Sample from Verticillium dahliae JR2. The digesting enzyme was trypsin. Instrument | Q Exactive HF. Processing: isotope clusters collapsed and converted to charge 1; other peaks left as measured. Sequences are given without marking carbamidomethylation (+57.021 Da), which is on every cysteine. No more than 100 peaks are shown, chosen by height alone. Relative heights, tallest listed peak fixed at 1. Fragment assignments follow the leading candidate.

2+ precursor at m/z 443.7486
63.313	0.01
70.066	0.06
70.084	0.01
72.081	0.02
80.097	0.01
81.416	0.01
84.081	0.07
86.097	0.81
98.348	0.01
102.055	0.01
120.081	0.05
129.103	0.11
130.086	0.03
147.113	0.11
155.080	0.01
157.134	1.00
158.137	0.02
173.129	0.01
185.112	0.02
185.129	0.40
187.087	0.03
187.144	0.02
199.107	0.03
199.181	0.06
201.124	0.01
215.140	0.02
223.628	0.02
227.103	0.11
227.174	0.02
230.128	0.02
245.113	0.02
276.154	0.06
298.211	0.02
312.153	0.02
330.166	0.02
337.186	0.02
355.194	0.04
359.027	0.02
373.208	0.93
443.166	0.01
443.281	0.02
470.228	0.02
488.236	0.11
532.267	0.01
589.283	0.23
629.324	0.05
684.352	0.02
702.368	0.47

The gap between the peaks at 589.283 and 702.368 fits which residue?
The two peaks differ by 113.085; this matches leucine or isoleucine (L/I), residue mass 113.084.

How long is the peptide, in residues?
Residues: 8.

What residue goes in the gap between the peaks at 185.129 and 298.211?
The difference is 113.082, which corresponds to leucine or isoleucine (L/I), residue mass 113.084.

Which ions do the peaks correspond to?
157.134 is a2, 373.208 is y3, 86.097 is imm L/I, 702.368 is y6, 185.129 is b2, 589.283 is y5, 488.236 is y4, 129.103 is y1-H2O, 227.103 is internal PE, 147.113 is y1, 84.081 is imm K-NH3, 199.181 is internal LL-CO, 276.154 is y2, 70.066 is imm P, 355.194 is y3-H2O, 130.086 is y1-NH3, 199.107 is internal PE-CO, 684.352 is y6-H2O, 215.140 is internal LT, 330.166 is internal LTD, 158.137 is a2 M+1, 227.174 is internal LL, 470.228 is y4-H2O, 187.144 is internal LT-CO, 298.211 is b3, 102.055 is imm E

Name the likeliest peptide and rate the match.
- ALLTDPEK - very strong, 99%

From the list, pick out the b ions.
b2 and b3.

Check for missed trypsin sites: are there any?
No missed cleavages.

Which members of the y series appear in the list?
y1, y2, y3, y4, y5 and y6.

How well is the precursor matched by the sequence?
We calculate m/z 443.7477, so the error is +2.1 ppm.